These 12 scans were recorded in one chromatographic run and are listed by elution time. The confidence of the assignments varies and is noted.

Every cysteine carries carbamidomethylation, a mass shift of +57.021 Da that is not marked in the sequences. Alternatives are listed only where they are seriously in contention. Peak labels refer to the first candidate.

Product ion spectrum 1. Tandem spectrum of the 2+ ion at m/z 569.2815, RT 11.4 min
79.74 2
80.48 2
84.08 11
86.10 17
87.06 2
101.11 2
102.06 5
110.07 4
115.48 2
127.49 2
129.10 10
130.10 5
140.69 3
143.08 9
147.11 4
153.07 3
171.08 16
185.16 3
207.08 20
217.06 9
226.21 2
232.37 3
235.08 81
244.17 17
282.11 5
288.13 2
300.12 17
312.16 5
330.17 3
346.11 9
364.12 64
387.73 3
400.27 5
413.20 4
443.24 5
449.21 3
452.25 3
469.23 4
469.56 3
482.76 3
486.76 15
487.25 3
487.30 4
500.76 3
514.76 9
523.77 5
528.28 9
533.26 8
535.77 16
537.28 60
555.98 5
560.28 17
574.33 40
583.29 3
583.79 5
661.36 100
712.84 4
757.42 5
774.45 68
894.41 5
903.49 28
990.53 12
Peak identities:
84.08 immonium K-NH3
86.10 immonium L/I
101.11 immonium K
102.06 immonium E
129.10 y1-H2O
147.11 y1
171.08 b2-CH4SO
207.08 a2
217.06 b2-H2O
235.08 b2
244.17 y2
300.12 b3-CH4SO
312.16 int(SEL-H2O)
330.17 int(SEL)
346.11 b3-H2O
364.12 b3
387.73 y7++
400.27 y3
413.20 b4-CH4SO
443.24 y8-H2O++
452.25 y8++
486.76 y9-H2O++
487.25 y9-NH3++
487.30 y4
537.28 precursor-CH4SO++
560.28 precursor-H2O++
574.33 y5
661.36 y6
757.42 y7-NH3
774.45 y7
894.41 b8
903.49 y8
990.53 y9
Hits:
- M(ox)SELSSSRPK [very high]
Molecular formula: C45H80N14O18S
Precursor mass error: -1.0 ppm

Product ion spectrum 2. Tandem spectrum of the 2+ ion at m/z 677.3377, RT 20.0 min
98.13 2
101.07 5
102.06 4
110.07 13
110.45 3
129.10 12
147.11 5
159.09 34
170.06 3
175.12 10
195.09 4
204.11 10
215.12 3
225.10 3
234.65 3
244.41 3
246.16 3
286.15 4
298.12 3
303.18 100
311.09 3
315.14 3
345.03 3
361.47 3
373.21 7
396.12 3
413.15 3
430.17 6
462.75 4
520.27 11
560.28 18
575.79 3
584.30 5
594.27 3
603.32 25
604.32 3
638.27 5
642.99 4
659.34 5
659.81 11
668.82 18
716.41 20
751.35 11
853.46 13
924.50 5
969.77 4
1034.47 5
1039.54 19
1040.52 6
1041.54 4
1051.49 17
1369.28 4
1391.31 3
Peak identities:
101.07 immonium Q
110.07 immonium H
159.09 immonium W
175.12 y1
286.15 y2-NH3
298.12 b2-NH3
303.18 y2
315.14 b2
413.15 b3-NH3
430.17 b3
462.75 y8++
520.27 y9++
575.79 y10-NH3++
584.30 y10++
603.32 y5
638.27 b5
668.82 precursor-NH3++
716.41 y6
751.35 b6
853.46 y7
924.50 y8
1034.47 b9-NH3
1039.54 y9
1051.49 b9
Hits:
- WQDAHLGKDQR [very high]
Molecular formula: C58H88N20O18
Precursor mass error: +1.7 ppm

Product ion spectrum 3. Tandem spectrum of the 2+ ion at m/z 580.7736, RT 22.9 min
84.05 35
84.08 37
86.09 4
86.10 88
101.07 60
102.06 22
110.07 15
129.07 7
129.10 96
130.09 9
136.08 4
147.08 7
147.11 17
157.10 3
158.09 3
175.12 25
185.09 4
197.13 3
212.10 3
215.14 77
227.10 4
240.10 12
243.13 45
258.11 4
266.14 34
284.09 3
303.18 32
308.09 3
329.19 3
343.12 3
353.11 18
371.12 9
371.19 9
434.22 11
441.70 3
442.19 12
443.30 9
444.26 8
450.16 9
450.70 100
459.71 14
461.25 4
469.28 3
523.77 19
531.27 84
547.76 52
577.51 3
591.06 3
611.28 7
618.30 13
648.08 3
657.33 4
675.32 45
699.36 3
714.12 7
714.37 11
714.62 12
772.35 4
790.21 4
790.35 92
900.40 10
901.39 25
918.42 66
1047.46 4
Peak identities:
84.05 immonium E-H2O
86.10 immonium L/I
101.07 immonium Q
102.06 immonium E
129.07 int(GA)
157.10 int(SP-CO)
158.09 y1-NH3
175.12 y1
185.09 int(SP)
215.14 a2
240.10 int(EQ-H2O)
243.13 b2
258.11 int(EQ)
266.14 y5++
303.18 y3
371.19 b3
434.22 y4
450.70 y9-H2O++
459.71 y9++
531.27 y5
618.30 y6
675.32 y7
790.35 y8
900.40 y9-H2O
901.39 y9-NH3
1047.46 y10
Hits:
- LEQN(deam)GSPMGAR [very high]
Molecular formula: C46H77N15O18S
Precursor mass error: +3.0 ppm

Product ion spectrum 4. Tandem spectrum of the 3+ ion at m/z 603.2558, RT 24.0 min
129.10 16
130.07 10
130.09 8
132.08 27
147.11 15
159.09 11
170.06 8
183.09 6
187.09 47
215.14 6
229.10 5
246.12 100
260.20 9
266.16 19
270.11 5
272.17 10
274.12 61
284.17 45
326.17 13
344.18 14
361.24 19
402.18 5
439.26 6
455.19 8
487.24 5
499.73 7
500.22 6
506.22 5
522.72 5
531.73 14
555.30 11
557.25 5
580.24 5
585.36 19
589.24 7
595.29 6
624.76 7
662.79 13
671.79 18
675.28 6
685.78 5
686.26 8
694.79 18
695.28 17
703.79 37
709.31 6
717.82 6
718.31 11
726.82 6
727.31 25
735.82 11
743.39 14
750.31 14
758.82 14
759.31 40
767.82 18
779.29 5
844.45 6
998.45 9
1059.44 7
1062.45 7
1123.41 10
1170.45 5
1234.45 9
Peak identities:
129.10 y1-H2O
130.09 y1-NH3
147.11 y1
159.09 immonium W
246.12 a2
266.16 y2-H2O
274.12 b2
284.17 y2
402.18 b3
499.73 y9-CH4SO++
522.72 y9-H2O++
531.73 y9++
555.30 y4
557.25 y10-CH4SO++
589.24 y10++
624.76 y11++
671.79 y13-CH4SO++
675.28 y12++
694.79 y13-H2O++
695.28 y13-NH3++
703.79 y13++
735.82 y14-CH4SO++
758.82 y14-H2O++
759.31 y14-NH3++
767.82 y14++
998.45 y9-CH4SO
1062.45 y9
Hits:
- SWQGTADGGMM(ox)DRDHK [low]
- SWQGTADGGM(ox)MDRDHK [low]
Localization is not certain.

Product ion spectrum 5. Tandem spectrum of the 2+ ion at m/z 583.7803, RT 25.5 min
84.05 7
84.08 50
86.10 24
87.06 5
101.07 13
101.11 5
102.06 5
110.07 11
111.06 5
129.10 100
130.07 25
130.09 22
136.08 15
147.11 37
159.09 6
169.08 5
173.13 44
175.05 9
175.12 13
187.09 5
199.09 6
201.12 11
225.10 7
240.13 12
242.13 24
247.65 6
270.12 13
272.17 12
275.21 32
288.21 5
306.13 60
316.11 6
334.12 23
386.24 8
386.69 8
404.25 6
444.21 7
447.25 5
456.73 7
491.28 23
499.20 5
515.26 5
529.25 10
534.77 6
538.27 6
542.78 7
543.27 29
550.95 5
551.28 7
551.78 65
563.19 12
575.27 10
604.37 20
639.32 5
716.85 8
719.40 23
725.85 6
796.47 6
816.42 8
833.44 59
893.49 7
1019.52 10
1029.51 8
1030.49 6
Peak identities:
84.05 immonium E-H2O
84.08 immonium K-NH3
86.10 immonium L/I
87.06 immonium N
101.11 immonium K
102.06 immonium E
129.10 y1-H2O
130.09 y1-NH3
147.11 y1
159.09 immonium W
270.12 b2-CH4SO
275.21 y2
306.13 a2
316.11 b2-H2O
334.12 b2
386.24 y3-H2O
404.25 y3
491.28 y4
551.78 precursor-CH4SO++
563.19 b4
575.27 precursor-NH3++
604.37 y5
719.40 y6
833.44 y7
1019.52 y8
Hits:
- M(ox)WNDLSEKK [very high]
Molecular formula: C50H79N13O17S
Precursor mass error: +2.0 ppm

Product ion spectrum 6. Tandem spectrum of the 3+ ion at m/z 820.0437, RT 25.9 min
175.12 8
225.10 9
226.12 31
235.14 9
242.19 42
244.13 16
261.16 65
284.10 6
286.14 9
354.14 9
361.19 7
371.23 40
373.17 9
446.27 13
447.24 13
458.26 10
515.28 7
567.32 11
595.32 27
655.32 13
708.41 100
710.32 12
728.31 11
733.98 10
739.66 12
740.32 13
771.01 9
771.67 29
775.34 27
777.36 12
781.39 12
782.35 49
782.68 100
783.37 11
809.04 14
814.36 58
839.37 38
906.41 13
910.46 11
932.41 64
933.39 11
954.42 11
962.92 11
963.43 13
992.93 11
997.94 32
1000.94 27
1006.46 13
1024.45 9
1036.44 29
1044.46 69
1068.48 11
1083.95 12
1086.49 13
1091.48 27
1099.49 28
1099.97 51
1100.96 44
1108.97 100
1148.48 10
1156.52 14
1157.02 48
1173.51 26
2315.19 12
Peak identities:
225.10 int(SH)
242.19 b2
244.13 y2-NH3
261.16 y2
354.14 int(ESH)
371.23 b3
447.24 y3
458.26 b4
567.32 a5
595.32 b5
655.32 b10++
710.32 y12++
739.66 y18+++
775.34 y7-NH3
781.39 b6
782.35 y19+++
782.68 y19+++ isotope
814.36 precursor-NH3+++
839.37 y14++
906.41 y8
932.41 y15++
954.42 b16-NH3++
962.92 b16++
997.94 b17-NH3++
1000.94 y16++
1006.46 b17++
1044.46 y17++
1099.49 b18++
1099.97 y18-H2O++
1108.97 y18++
1156.52 b19++
Hits:
- LKESHWEENRNENSGNSWNK [very high]
Molecular formula: C103H152N34O37
Precursor mass error: +1.4 ppm

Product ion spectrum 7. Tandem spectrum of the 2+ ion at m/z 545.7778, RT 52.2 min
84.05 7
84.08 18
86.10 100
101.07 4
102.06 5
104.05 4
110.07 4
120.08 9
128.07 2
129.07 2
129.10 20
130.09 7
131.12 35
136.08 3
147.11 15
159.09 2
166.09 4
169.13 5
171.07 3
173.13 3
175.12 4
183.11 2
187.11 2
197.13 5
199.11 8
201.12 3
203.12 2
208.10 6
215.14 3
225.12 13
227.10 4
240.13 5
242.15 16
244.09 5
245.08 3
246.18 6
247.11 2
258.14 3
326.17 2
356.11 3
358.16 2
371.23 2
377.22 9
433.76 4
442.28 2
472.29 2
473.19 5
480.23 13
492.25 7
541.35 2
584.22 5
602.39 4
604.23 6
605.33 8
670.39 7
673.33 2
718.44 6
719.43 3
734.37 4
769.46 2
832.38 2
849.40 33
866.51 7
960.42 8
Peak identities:
84.05 immonium E-H2O
84.08 immonium K-NH3
86.10 immonium L/I
101.07 immonium Q
102.06 immonium E
104.05 immonium M
129.10 y1-H2O
130.09 y1-NH3
147.11 y1
225.12 b2-NH3
242.15 b2
244.09 int(QN(deam))
245.08 int(N(deam)E)
246.18 y2
358.16 int(N(deam)EL)
377.22 y3
473.19 int(N(deam)ELD)
480.23 y8-H2O++
492.25 y4
605.33 y5
734.37 y6
832.38 y7-NH3
849.40 y7
Hits:
- LQN(deam)ELDMVK [very high]
Molecular formula: C46H79N11O17S
Precursor mass error: +3.1 ppm

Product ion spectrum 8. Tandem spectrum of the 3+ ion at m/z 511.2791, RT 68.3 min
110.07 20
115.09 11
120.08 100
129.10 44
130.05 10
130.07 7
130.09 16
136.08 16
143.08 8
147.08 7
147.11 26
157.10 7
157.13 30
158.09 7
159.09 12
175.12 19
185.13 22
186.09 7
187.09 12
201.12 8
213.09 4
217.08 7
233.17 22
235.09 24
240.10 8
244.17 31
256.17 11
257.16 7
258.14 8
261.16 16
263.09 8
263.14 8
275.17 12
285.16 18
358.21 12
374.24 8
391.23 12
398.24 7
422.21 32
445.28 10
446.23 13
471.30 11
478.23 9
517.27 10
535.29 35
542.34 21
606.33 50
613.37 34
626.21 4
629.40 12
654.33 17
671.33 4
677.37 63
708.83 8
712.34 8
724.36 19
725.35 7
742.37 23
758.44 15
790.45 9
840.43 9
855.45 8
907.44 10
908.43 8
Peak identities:
129.10 a2
130.09 y1-NH3
147.11 y1
157.10 b2
256.17 int(AIA)
257.16 a3
258.14 y2-NH3
275.17 y2
285.16 b3
358.21 y3-CH4SO
398.24 b4
422.21 y3
471.30 y4-CH4SO
535.29 y4
606.33 y5
613.37 y6-CH4SO
671.33 b7
677.37 y6
724.36 b8-H2O
725.35 b8-NH3
742.37 b8
790.45 y7
855.45 b9
Hits:
- VGQLSEGAIAAIM(ox)QK [very high]
Molecular formula: C65H114N18O22S
Precursor mass error: +5.1 ppm

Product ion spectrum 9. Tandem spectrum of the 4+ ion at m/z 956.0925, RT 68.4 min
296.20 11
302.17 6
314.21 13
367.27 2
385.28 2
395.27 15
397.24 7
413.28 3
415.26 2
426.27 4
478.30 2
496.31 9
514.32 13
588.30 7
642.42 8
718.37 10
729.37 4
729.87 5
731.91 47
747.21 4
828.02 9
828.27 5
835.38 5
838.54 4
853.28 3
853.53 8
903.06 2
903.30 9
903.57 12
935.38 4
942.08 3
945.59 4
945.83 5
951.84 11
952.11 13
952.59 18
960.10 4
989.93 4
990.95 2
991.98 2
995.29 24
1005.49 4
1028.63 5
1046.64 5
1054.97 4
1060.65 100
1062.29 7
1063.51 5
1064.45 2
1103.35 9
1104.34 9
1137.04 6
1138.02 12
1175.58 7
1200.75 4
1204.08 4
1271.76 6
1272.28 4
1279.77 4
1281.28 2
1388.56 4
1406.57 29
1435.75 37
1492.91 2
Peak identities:
296.20 b3-H2O
302.17 int(TVT)
314.21 b3
385.28 a4
395.27 b4-H2O
413.28 b4
426.27 int(VTKP)
496.31 b5-H2O
514.32 b5
642.42 b6
838.54 b8
853.53 y24+++
903.06 y17-NH3++
951.84 precursor-NH3++++
952.11 b18++
960.10 y18++
995.29 y28+++
1060.65 y30+++
1103.35 y31+++
1137.04 y32+++
1279.77 y24++
1492.91 y14-H2O
Hits:
- LVTVTKPVPVTKPVTVSRPIVVSKPVTVSRPIAISR [low]

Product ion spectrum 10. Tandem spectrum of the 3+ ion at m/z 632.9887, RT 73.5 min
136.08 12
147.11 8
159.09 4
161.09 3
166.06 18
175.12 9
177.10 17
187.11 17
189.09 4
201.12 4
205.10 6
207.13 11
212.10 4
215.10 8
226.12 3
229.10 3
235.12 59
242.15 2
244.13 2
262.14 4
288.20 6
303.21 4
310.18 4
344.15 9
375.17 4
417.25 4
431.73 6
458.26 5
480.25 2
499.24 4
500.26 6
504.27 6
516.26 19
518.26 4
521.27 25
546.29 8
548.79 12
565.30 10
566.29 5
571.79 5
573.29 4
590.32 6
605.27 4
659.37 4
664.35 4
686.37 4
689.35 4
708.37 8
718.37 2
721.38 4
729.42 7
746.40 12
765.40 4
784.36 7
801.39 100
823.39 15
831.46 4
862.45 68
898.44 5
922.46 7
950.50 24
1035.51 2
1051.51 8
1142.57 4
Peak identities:
136.08 immonium Y
147.11 y1
201.12 b3++
207.13 int(PH-CO)
212.10 int(PN)
229.10 int(PM)
235.12 int(PH)
310.18 y2
375.17 int(PNY)
431.73 y7++
499.24 b4-NH3
500.26 y8++
516.26 b4
518.26 b9++
521.27 y4
548.79 y9++
573.29 b5
686.37 b6
765.40 y6
784.36 b7-NH3
801.39 b7
862.45 y7
898.44 b8
1035.51 b9
Hits:
- RMLDGLDPHPMLPNYK [very high]
Molecular formula: C84H133N23O23S2
Precursor mass error: +3.0 ppm

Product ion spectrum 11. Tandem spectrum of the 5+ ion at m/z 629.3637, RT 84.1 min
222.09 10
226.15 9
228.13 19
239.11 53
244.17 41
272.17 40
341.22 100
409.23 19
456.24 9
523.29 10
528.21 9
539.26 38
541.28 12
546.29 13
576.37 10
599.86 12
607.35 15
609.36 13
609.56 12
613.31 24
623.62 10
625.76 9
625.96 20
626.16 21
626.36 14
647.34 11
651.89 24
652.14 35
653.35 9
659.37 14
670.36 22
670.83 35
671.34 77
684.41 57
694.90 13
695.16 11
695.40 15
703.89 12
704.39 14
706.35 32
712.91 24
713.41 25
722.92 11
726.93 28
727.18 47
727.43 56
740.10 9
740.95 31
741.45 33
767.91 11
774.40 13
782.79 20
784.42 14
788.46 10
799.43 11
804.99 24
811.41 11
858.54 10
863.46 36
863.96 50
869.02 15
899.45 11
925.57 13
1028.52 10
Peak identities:
226.15 y2-H2O
239.11 b2
244.17 y2
539.26 b5
576.37 y10++
625.76 precursor-H2O^5
625.96 precursor-NH3^5
626.16 precursor-NH3^5 isotope
626.36 precursor-NH3^5 2nd isotope
647.34 b11++
684.41 y12++
703.89 b12++
704.39 b12++ isotope
740.95 y13++
741.45 y13++ isotope
767.91 b13++
782.79 b20+++
788.46 y20+++
804.99 y14++
869.02 y15++
925.57 y8
Hits:
- THKGDIKQQAWIQKISELIKRPNVSPK [high]
Molecular formula: C141H236N42O39
Precursor mass error: +1.5 ppm

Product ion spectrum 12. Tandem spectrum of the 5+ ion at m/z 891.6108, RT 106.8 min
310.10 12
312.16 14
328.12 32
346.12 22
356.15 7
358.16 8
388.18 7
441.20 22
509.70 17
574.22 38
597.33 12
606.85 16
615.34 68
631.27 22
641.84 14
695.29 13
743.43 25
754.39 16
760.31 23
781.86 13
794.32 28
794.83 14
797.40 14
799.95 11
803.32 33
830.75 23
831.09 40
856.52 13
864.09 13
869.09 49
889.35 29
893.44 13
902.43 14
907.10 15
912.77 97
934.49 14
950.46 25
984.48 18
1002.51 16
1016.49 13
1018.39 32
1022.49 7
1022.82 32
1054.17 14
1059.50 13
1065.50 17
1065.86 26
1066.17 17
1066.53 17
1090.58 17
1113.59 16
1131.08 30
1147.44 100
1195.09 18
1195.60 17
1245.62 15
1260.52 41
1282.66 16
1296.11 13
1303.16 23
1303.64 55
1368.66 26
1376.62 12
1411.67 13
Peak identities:
328.12 int(EDT-H2O)
346.12 int(EDT)
356.15 int(PEE)
358.16 int(IED)
388.18 b4
509.70 b9++
574.22 b10++
597.33 y5-H2O
606.85 y10++
615.34 y5
631.27 b6
695.29 b12++
743.43 y6
760.31 b7
794.32 b14-H2O++
803.32 b14++
830.75 y21+++
831.09 y21+++ isotope
856.52 y7
869.09 y22+++
889.35 b8
912.77 y23+++
950.46 y24+++
1018.39 b9
1022.49 y26+++
1065.50 y27+++
1147.44 b10
1195.09 y20++
1245.62 y21++
1260.52 b11
1368.66 y23++
Hits:
- DSGKDQEEEEIEDTLMDTEEQEEFKAADVEQLKPEEIK [high]
Molecular formula: C186H293N45O79S
Precursor mass error: +3.6 ppm

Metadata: The sample derives from Homo sapiens. Recorded for this sample: treatment: SP1 motif DNA; method: label-free; digestion: trypsin and LysC. Proteins were digested with trypsin. The peptide ions were fragmented by HCD.